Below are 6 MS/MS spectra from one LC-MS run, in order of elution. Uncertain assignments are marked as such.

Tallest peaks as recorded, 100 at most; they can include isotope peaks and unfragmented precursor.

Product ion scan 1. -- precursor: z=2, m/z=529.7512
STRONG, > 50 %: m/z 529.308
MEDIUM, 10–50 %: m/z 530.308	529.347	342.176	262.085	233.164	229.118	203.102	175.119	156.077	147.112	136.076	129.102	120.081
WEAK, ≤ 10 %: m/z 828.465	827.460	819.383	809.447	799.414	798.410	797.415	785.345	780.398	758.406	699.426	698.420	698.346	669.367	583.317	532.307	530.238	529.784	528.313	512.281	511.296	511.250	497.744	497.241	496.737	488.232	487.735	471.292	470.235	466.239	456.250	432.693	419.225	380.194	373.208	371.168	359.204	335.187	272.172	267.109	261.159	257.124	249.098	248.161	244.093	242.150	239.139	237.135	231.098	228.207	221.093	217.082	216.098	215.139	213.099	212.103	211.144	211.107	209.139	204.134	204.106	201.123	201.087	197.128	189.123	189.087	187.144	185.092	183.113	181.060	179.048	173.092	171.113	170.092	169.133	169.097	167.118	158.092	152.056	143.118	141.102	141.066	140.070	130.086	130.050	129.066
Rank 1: NM[Oxidation]VDLVNTH, probable
Observed mass: 1057.488 Da
Matched peaks: 156.077: y1; 262.085: b2; 785.345: b7-NH3; 371.168: y3; 698.346: y6; 797.415: y7; 470.235: y4; 583.317: y5; 257.124: y2

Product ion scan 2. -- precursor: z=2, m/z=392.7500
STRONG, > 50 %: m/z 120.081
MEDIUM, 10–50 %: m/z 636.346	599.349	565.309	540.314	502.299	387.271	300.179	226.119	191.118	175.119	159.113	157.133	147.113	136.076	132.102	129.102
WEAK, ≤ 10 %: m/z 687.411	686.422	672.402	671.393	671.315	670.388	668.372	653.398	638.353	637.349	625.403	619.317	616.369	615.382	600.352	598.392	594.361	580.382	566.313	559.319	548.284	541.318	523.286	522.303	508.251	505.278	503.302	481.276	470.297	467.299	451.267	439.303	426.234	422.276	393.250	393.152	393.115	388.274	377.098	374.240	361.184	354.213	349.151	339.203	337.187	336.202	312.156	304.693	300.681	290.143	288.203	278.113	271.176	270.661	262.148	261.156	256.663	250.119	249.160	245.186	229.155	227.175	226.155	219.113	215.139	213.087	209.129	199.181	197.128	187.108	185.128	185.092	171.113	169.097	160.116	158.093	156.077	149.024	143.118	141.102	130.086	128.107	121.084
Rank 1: no peptide assigned
Observed mass: 783.485 Da

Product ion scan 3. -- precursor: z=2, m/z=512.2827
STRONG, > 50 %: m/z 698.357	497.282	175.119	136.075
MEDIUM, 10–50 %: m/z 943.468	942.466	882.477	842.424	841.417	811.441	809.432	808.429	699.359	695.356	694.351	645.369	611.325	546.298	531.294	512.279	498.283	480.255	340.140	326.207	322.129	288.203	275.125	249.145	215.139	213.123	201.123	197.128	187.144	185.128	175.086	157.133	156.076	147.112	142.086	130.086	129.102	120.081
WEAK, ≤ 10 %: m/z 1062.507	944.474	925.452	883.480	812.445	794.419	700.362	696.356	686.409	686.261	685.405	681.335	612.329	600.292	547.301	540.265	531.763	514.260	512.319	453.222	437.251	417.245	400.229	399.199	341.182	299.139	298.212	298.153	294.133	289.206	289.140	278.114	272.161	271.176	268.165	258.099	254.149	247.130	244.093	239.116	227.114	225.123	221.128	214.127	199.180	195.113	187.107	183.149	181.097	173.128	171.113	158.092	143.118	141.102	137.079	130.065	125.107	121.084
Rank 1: [Acetyl]-VAISNPPQR, probable
Observed mass: 1022.551 Da
Matched peaks: 698.357: y6; 497.282: y4; 175.119: y1; 213.123: b2; 699.359: y6 13C; 611.325: y5; 882.477: y8; 142.086: b1; 480.255: y4-NH3; 811.441: y7; 185.128: a2; 498.283: y4 13C; 512.279: parent^2; 249.145: y4^2; 326.207: b3; 272.161: internal AIS; 883.480: y8 13C; 812.445: y7 13C; 254.149: internal AIS-H2O; 298.212: a3; 612.329: y5 13C; 158.092: y1-NH3; 681.335: y6-NH3; 400.229: y3; 700.362: y6 13C2; 214.127: b2 13C; 794.419: y7-NH3; 195.113: b2-H2O

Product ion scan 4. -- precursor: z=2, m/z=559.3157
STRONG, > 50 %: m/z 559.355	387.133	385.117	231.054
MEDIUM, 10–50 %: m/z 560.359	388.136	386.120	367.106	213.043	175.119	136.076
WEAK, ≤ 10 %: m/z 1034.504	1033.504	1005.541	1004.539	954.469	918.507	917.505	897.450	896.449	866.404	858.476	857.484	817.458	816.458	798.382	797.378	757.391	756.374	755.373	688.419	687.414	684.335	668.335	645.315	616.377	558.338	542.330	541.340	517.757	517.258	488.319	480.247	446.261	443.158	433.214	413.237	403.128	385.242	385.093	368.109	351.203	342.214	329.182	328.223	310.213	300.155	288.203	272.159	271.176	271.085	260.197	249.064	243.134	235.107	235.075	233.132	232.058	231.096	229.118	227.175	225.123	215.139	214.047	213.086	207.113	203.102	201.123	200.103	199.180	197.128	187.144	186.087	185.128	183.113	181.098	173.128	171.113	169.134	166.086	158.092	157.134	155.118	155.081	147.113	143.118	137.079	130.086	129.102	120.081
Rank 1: LSTEAQSLLR, probable
Observed mass: 1116.617 Da
Matched peaks: 175.119: y1; 687.414: y6; 201.123: b2; 917.505: y8; 1004.539: y9; 173.128: a2; 816.458: y7; 616.377: y5; 488.319: y4; 271.176: y2-NH3; 688.419: y6 13C; 1005.541: y9 13C; 288.203: y2; 918.507: y8 13C; 158.092: y1-NH3; 817.458: y7 13C; 183.113: b2-H2O

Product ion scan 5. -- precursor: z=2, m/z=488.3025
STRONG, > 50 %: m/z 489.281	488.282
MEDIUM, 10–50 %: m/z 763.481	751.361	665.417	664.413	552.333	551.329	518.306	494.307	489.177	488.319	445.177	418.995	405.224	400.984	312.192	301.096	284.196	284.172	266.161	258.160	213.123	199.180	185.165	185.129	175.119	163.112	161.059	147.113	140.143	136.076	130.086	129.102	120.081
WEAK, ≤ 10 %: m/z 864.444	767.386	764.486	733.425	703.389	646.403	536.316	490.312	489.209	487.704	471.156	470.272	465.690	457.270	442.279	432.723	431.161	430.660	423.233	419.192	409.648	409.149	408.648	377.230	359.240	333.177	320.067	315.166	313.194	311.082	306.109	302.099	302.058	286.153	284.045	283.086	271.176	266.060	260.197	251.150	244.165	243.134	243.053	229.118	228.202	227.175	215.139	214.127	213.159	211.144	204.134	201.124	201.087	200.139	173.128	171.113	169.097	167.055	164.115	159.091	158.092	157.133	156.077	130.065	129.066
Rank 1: [Acetyl]-GLVLGPIHK, probable
Observed mass: 974.590 Da
Matched peaks: 664.413: y6; 213.123: b2; 551.329: y5; 284.172: y2; 312.192: b3; 129.102: y1-H2O; 147.113: y1; 665.417: y6 13C; 266.161: y2-H2O; 130.086: y1-NH3; 284.196: a3; 552.333: y5 13C; 763.481: y7; 494.307: y4; 405.224: internal GPIH; 185.129: a2; 313.194: b3 13C; 764.486: y7 13C; 214.127: b2 13C

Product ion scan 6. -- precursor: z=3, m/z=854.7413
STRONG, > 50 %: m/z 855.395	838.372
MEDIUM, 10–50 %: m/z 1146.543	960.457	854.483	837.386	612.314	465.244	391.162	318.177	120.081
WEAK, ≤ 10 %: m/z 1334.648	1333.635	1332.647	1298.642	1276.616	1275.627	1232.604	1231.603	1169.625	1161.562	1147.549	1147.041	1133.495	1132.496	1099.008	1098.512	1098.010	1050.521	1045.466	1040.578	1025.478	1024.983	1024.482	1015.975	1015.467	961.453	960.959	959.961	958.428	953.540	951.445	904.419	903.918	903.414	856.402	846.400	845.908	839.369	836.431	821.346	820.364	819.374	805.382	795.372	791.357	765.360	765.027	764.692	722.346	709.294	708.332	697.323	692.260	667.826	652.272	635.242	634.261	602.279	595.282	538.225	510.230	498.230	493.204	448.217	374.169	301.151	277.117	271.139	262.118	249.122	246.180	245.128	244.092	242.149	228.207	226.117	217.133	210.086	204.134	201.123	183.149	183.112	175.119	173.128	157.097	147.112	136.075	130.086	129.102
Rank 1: VGNPFELDTQ[Deamidated]QGPQVDKEQFER, uncertain / VGNPFELDTQQ[Deamidated]GPQVDKEQFER, uncertain
Observed mass: 2561.202 Da
Matched peaks, assuming the first: 837.386: y14-NH3^2; 120.081: imm F; 1146.543: y19^2; 960.457: y16^2 13C; 175.119: y1; 903.414: y15^2; 1147.549: y19^2 13C2; 1147.041: y19^2 13C; 1024.482: y17^2; 129.102: a2; 959.961: y16^2; 1024.983: y17^2 13C; 845.908: y14^2; 951.445: y7; 903.918: y15^2 13C; 765.360: y19^3 13C2; 1098.512: y18^2 13C; 1098.010: y18^2; 157.097: b2; 1161.562: y9-NH3; 765.027: y19^3 13C; 1099.008: y18^2 13C2; 960.959: y16^2 13C2; 374.169: internal PFE; 1025.478: y17^2 13C2; 271.139: b3; 722.346: y12-NH3^2; 498.230: b5-NH3; 961.453: y16^2 13C3; 764.692: y19^3; 1015.467: y17-H2O^2; 708.332: y5; 1275.627: y10; 602.279: internal PFELD; 1050.521: y8; 1332.647: y11; 836.431: y6; 226.117: y3^2; 904.419: y15^2 13C2; 1015.975: y17-H2O^2 13C; 795.372: y13^2

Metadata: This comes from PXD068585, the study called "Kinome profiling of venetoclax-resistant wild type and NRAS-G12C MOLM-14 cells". Biological source: Homo sapiens. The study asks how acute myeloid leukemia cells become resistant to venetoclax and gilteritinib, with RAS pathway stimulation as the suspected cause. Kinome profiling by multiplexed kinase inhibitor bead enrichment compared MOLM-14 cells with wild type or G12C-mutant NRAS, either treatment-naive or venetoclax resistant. Experimental condition: strain: MOLM-14; material: cells; genotype: NRAS G12C; extract: multiplexed kinase inhibitor bead enrichment. Proteolysis: trypsin. The instrument in this experiment was Q Exactive HF; ions were fragmented by HCD.